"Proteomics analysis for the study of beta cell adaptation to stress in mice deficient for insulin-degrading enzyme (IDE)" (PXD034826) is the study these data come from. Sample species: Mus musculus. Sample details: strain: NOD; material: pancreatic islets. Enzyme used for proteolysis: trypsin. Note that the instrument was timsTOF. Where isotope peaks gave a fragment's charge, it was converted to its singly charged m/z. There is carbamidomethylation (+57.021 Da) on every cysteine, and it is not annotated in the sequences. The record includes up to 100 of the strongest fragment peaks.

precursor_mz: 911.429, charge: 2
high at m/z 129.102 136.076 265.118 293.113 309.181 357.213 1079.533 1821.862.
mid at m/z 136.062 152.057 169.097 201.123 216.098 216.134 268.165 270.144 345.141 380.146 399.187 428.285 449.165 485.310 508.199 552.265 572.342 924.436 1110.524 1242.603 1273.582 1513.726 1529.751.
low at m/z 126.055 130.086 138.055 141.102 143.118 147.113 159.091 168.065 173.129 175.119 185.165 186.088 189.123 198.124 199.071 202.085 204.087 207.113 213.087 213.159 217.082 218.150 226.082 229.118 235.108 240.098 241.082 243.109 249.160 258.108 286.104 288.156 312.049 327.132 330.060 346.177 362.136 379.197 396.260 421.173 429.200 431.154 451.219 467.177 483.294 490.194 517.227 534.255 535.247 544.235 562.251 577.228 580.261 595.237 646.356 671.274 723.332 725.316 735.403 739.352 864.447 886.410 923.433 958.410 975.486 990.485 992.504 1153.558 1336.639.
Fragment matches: 189.12 [y2 +VA], 357.21 [y4 +PA], 485.31 [y5 +K], 572.34 [y6 +S], 735.40 [y7 +Y], 864.45 [y8 +E], 992.50 [y9 +Q], 1079.53 [y10 +S], 1242.60 [y11 +Y], 1529.75 [y14 +SSL], 293.11 [b2 +YE], 380.15 [b3 +S], 467.18 [b4 +S], 580.26 [b5 +L], 958.41 [b8 +YSQ], 975.49 [y9-NH3], 362.14 [b3-H2O], 449.17 [b4-H2O], 562.25 [b5-H2O], 725.32 [b6-H2O], 265.12 [a2], 552.27 [a5], 1821.86 [p], 268.17 [internal-PAV], 270.14 [internal-SSL-H2O], 288.16 [internal-SSL], 327.13 [internal-SQE-H2O], 345.14 [internal-SQE], 379.20 [internal-YSK], 396.26 [internal-KPAV], 421.17 [internal-QEY], 451.22 [internal-SSLY], 136.08 [immonium Y]
Top candidate: YESSLYSQEYSKPAVA
Estimated confidence: 0.99
Formula: C82H120N18O29
Calculated mass: 1820.8469 Da
Explained intensity: 52%
Bonds covered: 12 of 15
Protein match: Microtubule-associated protein 1B (Map1b, P14873)
Cleavage: one end was not made by the enzyme